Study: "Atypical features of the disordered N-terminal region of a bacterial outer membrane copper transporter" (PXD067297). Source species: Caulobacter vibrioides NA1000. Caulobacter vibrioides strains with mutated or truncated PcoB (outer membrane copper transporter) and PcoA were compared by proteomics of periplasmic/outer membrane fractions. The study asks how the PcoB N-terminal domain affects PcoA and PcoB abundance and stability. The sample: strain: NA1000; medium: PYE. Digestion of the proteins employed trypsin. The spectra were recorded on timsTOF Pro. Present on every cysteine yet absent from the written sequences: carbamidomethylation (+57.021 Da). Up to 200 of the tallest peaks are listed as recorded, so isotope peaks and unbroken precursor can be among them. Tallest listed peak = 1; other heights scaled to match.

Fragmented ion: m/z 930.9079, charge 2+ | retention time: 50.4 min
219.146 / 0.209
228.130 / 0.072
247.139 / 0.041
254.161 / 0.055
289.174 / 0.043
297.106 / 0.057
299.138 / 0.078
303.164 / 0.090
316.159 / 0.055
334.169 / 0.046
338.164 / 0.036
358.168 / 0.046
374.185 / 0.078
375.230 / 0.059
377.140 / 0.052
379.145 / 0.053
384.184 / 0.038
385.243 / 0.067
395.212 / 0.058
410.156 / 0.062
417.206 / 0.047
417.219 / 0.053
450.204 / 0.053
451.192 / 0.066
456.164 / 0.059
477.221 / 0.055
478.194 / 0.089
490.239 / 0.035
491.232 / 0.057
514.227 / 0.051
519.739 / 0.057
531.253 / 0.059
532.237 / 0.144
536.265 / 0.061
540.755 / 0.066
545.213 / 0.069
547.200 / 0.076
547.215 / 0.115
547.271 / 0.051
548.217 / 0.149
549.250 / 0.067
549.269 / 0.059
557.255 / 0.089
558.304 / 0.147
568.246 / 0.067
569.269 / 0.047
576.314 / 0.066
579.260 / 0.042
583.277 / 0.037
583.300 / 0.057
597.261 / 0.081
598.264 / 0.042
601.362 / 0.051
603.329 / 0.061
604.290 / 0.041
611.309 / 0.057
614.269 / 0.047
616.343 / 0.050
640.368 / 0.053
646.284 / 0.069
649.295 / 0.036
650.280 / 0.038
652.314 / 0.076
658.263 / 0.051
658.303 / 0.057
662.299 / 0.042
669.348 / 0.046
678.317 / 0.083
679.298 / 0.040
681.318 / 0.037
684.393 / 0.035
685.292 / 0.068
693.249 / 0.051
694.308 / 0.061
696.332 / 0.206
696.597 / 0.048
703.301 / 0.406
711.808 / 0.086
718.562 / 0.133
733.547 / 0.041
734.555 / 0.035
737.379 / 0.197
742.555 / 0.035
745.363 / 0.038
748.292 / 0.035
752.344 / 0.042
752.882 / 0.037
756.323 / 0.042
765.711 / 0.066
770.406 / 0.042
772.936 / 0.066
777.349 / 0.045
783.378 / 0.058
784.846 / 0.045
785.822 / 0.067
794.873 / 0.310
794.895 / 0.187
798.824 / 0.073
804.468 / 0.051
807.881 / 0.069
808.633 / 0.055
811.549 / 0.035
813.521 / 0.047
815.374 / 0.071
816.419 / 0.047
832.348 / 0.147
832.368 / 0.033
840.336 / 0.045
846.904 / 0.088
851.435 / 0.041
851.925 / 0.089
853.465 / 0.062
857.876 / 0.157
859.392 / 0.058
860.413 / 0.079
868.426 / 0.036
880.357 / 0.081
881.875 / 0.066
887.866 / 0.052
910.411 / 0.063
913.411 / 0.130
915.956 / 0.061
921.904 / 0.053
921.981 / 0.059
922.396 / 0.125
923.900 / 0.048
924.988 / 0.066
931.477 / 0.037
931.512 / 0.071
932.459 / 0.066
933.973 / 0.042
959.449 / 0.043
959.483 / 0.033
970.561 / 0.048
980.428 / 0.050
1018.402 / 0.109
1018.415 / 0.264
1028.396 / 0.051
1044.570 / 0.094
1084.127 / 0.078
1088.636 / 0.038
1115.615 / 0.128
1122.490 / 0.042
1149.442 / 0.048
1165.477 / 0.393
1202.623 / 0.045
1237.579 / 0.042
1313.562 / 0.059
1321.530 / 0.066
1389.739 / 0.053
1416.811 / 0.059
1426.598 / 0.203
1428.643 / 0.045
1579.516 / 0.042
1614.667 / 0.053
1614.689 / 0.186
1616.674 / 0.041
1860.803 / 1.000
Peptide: VFSTNFFDAEGVHDFE
Estimated probability: 99%
Could also be: none found
Molecular formula: C86H113N19O28 | Monoisotopic mass: 1859.8002 Da | Intensity explained: 31% | Backbone bonds with an ion: 10 of 15 | Organism: Caulobacter vibrioides | Observed mass: 1859.801 Da | Order not fixed by the main ion series: V1-F2, S3-T4, D8-A9, D14-E16
Assignments: 1860.803 is p; 703.301 is y6; 1165.477 is y10; 1018.415 is y9; 219.146 is a2; 696.332 is b6; 1426.598 is y12; 832.348 is y7; 532.237 is b5-NH3; 922.396 is p-NH3++; 547.215 is y4; 678.317 is b6-H2O; 798.824 is y14-H2O++; 646.284 is y5; 685.292 is y6-H2O; 410.156 is y3; 531.253 is b5-H2O; 549.269 is b5; 417.219 is b4-H2O; 921.904 is p-H2O++; 1614.667 is y14; 679.298 is b6-NH3